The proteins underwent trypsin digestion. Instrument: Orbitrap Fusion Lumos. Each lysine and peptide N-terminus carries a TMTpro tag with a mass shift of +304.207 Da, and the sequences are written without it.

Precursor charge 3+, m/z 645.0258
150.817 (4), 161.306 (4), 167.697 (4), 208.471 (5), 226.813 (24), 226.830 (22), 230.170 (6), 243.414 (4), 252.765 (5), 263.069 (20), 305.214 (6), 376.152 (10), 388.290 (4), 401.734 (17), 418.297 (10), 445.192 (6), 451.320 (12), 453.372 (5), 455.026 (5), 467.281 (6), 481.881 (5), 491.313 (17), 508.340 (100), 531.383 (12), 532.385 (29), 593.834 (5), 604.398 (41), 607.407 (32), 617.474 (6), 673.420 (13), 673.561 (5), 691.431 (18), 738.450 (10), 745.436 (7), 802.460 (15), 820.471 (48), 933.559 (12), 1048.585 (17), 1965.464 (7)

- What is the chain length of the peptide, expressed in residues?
  Peptide length = 12 residues.

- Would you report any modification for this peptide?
  Reportable modification: yes; oxidation on M8.

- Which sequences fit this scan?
  SVLSELDM[Oxidation]MVGK, 0.95

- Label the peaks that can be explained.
  451.32	y1 +K
508.34	y2 +G
607.41	y3 +V
738.45	y4 +M
491.31	b2 +SV
604.40	b3 +L
691.43	b4 +S
820.47	b5 +E
933.56	b6 +L
1048.59	b7 +D
673.42	b4-H2O
802.46	b5-H2O
263.07	internal DM[Oxidation]
376.15	internal LDM[Oxidation]
445.19	internal SELD
305.21	tag ion

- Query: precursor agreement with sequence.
  The calculated value is m/z 645.0258, and the resulting error is -0.1 ppm.

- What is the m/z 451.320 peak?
  The peak at m/z 451.320 is y1: the last residue (K), charge 1+.

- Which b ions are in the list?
  b2, b3, b4, b5, b6 and b7.

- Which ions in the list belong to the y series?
  y1, y2, y3 and y4.